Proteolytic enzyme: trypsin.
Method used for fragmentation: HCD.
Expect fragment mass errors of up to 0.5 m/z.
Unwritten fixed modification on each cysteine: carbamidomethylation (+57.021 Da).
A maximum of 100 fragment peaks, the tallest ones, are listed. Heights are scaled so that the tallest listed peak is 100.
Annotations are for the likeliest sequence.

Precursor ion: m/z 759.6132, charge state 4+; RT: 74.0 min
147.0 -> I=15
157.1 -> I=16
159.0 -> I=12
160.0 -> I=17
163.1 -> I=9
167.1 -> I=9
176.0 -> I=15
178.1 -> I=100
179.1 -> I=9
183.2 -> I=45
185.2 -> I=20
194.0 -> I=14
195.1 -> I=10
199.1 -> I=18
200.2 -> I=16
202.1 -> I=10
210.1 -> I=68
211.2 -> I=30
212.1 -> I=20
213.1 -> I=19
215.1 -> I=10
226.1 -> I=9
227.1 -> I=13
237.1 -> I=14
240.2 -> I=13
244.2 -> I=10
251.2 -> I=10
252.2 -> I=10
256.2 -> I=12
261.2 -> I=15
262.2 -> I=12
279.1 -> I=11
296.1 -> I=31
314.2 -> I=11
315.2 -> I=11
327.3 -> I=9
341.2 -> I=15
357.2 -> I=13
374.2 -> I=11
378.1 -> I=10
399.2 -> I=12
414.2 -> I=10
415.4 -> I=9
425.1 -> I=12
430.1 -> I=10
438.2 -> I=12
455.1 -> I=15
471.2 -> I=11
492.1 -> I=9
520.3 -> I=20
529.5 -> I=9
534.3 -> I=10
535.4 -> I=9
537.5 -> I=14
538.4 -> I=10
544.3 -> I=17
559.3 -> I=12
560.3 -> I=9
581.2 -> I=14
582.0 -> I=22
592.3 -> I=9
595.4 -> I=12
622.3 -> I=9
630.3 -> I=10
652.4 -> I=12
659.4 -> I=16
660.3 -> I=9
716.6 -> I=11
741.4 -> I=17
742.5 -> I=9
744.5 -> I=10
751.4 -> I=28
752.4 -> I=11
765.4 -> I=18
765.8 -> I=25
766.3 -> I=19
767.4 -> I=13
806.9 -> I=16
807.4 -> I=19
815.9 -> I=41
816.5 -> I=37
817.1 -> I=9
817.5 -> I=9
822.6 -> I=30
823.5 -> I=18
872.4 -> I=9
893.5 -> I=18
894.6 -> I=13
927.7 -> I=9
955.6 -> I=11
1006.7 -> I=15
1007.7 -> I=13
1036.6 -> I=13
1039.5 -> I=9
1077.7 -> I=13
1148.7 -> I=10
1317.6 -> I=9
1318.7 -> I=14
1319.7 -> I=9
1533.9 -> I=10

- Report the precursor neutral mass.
  The value is 3034.424 Da, the product of (m/z − 1.00728) and 4.

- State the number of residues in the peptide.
  Residue count: 28.

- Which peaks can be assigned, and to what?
  147.0: y1+ +K | 261.2: y2+ +N | 374.2: y3+ +I | 537.5: y4+ +Y | 652.4: y5+ +D | 751.4: y6+ +V | 822.6: y7+ +A | 893.5: y8+ +A | 1006.7: y9+ +L | 1077.7: y10+ +A | 1148.7: y11+ +A | 630.3: b6+ | 927.7: b9+ +EPA | 544.3: b10++ +C | 1317.6: b12+ +DD | 659.4: b12++ | 765.4: b14++ +PD | 815.9: b15++ +T | 244.2: y2-NH3+ | 520.3: y4-NH3+ | 741.4: b7-H2O+ | 183.2: a2+ | 742.5: b7-H2O+ M+1 | 752.4: y6+ M+1 | 823.5: y7+ M+1

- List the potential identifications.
  PIAGYKEPACDDPDTEQAALAAVDYINK
P(correct): 0.99
Alternatives: n/a